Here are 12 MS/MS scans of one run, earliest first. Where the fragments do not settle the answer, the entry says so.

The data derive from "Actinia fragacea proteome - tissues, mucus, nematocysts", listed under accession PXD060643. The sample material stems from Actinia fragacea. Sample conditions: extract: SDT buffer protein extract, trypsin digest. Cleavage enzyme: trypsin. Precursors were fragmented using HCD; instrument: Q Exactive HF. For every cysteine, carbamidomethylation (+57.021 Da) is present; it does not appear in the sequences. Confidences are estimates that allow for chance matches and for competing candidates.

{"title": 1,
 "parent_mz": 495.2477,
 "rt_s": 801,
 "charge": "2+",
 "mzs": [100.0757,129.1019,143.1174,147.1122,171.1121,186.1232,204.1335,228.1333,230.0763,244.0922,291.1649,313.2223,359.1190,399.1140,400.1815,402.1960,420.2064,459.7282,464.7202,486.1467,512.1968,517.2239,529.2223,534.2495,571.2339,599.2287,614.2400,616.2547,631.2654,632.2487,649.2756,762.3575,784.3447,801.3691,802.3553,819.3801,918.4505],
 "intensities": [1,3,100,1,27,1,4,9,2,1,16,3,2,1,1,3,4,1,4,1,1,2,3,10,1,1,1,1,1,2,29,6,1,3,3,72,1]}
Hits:
1) AVEDGGEKGK: moderate
Matched peaks:
* 147.1122 = y1 +K
* 204.1335 = y2 +G
* 819.3801 = y8
* 918.4505 = y9 +V
* 459.7282 = y9 2+
* 171.1121 = b2 +AV
* 529.2223 = b6
* 129.1019 = y1-H2O
* 186.1232 = y2-H2O
* 801.3691 = y8-H2O
* 802.3553 = y8-NH3
* 143.1174 = a2
* 230.0763 = int. DGG
* 244.0922 = int. GGE
* 359.1190 = int. EDGG

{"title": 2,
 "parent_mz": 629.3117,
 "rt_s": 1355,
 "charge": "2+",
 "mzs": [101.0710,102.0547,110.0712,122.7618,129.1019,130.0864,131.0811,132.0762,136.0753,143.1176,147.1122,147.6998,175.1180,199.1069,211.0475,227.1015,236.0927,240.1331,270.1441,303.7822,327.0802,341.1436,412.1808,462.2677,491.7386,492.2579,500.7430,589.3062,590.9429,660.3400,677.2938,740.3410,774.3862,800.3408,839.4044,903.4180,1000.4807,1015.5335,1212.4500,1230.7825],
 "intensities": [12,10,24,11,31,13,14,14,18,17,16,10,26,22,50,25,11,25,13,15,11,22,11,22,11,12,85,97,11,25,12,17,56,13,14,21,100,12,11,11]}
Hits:
1) GTVPENAPPGYR: very strong
Residues the ladder does not order: G1-V3, P4-E5, P9-Y11
Matched peaks:
* 175.1180 = y1 +R
* 492.2579 = y4 +PGY
* 589.3062 = y5 +P
* 660.3400 = y6 +A
* 774.3862 = y7 +N
* 1000.4807 = y9 +PE
* 500.7430 = y9 2+
* 491.7386 = y9-H2O 2+
* 240.1331 = b3-H2O
* 131.0811 = a2
* 199.1069 = int. PE-CO
* 227.1015 = int. PE
* 341.1436 = int. PEN
* 412.1808 = int. PENA
* 102.0547 = E immonium
* 136.0753 = Y immonium

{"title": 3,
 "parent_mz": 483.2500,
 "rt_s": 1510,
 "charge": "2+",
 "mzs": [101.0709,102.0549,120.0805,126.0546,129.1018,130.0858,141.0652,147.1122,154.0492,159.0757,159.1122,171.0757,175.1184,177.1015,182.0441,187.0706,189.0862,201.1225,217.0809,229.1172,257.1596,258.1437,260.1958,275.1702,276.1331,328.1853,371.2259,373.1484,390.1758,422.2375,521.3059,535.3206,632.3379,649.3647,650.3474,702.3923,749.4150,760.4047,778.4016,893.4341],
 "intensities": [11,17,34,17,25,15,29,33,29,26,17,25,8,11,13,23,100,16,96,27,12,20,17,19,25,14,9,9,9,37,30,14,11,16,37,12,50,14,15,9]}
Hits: no peptide assigned

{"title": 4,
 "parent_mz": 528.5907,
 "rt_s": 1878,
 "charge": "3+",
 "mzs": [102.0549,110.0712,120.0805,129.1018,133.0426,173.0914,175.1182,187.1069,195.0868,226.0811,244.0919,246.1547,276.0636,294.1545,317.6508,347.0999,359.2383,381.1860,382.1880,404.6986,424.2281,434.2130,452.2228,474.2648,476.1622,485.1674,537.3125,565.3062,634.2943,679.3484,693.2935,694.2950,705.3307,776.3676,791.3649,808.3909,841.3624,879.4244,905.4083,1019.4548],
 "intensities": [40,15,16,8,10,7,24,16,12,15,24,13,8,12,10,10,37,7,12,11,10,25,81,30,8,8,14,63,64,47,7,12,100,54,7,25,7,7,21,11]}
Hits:
1) DRYGLGNEMSSKAR: moderate
Matched peaks:
* 175.1182 = y1 +R
* 246.1547 = y2 +A
* 679.3484 = y6
* 808.3909 = y7 +E
* 404.6986 = y7 2+
* 776.3676 = b7
* 905.4083 = b8 +E
* 705.3307 = b13 2+
* 791.3649 = y7-NH3
* 294.1545 = b5-H2O 2+
* 102.0549 = E immonium

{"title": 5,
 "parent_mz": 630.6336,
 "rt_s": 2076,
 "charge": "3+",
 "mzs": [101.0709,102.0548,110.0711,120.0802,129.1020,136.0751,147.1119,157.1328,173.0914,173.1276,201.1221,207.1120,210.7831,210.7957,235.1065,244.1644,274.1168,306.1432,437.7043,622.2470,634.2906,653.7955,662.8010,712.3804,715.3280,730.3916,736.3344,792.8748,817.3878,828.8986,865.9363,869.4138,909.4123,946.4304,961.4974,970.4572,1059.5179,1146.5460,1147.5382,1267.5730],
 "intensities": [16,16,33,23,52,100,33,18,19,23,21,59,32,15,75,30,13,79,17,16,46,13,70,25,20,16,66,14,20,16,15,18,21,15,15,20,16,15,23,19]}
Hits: no peptide assigned

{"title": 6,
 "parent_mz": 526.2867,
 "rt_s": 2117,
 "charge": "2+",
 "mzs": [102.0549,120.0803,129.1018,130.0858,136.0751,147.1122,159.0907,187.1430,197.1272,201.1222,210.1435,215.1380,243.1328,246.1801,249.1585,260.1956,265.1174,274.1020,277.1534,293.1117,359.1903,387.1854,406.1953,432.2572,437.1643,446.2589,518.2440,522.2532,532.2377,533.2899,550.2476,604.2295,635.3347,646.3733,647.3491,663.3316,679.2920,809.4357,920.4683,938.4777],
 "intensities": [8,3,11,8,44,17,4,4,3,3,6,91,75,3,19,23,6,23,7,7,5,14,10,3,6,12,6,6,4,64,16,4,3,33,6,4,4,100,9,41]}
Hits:
1) IEYISGEIK: very strong
Residues the ladder does not order: none
Matched peaks:
* 147.1122 = y1 +K
* 260.1956 = y2 +I
* 446.2589 = y4 +GE
* 533.2899 = y5 +S
* 646.3733 = y6 +I
* 809.4357 = y7 +Y
* 938.4777 = y8 +E
* 243.1328 = b2 +IE
* 406.1953 = b3 +Y
* 663.3316 = b6 +ISG
* 129.1018 = y1-H2O
* 130.0858 = y1-NH3
* 920.4683 = y8-H2O
* 215.1380 = a2
* 635.3347 = a6
* 201.1222 = int. IS
* 249.1585 = int. YI-CO
* 265.1174 = int. EY-CO
* 274.1020 = int. SGE
* 277.1534 = int. YI
* 293.1117 = int. EY
* 387.1854 = int. ISGE
* 102.0549 = E immonium
* 136.0751 = Y immonium

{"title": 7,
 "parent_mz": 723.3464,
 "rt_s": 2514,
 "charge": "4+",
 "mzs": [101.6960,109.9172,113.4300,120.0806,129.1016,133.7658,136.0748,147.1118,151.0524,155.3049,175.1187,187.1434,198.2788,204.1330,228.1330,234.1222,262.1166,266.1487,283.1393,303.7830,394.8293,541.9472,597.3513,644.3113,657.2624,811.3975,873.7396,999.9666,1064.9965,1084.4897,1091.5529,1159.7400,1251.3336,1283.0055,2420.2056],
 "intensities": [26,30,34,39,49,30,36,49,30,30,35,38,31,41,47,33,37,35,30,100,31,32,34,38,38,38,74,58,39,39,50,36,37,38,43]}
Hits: no peptide assigned

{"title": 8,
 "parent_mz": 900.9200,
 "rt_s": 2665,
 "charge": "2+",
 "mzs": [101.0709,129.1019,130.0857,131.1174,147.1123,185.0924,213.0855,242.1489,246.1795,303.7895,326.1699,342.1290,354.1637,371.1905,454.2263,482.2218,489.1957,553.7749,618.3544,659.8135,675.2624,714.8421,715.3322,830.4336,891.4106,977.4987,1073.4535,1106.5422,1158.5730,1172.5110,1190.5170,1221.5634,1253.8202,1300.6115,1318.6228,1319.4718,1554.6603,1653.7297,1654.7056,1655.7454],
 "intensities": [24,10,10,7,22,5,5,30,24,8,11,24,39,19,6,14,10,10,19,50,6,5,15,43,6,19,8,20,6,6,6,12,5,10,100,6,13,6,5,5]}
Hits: no peptide assigned

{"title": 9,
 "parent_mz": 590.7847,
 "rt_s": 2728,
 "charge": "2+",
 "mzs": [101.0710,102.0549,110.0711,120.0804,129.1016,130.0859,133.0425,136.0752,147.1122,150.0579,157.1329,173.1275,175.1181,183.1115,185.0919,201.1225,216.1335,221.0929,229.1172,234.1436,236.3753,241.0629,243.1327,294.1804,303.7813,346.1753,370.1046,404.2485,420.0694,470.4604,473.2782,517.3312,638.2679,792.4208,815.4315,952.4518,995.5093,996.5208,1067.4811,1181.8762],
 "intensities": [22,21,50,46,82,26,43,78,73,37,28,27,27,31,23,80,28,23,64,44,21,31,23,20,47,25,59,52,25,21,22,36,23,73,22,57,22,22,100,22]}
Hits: no reliable match

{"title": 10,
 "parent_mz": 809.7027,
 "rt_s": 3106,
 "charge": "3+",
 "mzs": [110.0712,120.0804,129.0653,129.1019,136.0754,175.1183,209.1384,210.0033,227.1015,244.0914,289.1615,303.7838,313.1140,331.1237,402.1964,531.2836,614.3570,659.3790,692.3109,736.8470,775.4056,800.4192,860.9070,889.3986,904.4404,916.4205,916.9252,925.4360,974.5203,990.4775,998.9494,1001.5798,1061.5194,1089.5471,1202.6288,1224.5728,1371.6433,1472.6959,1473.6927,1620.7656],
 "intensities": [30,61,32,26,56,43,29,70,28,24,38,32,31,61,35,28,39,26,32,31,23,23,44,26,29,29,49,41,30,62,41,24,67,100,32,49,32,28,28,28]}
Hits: not identified

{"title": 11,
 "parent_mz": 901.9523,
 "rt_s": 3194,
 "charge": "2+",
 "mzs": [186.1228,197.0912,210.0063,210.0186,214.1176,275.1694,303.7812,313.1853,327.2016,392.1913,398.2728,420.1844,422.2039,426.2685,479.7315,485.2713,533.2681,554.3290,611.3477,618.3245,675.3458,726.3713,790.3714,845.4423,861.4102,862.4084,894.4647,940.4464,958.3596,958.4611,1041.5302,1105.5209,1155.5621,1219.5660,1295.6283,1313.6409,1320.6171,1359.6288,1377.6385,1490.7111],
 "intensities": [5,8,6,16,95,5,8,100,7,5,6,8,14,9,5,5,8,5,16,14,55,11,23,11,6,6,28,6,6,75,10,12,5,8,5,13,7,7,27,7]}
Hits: unassigned

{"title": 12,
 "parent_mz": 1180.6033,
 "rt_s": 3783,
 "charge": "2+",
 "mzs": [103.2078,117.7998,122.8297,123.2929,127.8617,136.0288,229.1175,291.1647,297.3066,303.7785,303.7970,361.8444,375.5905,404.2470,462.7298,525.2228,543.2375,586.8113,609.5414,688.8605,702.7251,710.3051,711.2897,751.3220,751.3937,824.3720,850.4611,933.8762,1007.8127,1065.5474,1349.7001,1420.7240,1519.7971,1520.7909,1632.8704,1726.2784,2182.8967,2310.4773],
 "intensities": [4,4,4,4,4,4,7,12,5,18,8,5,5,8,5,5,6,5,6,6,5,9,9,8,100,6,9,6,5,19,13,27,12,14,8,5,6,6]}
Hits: none found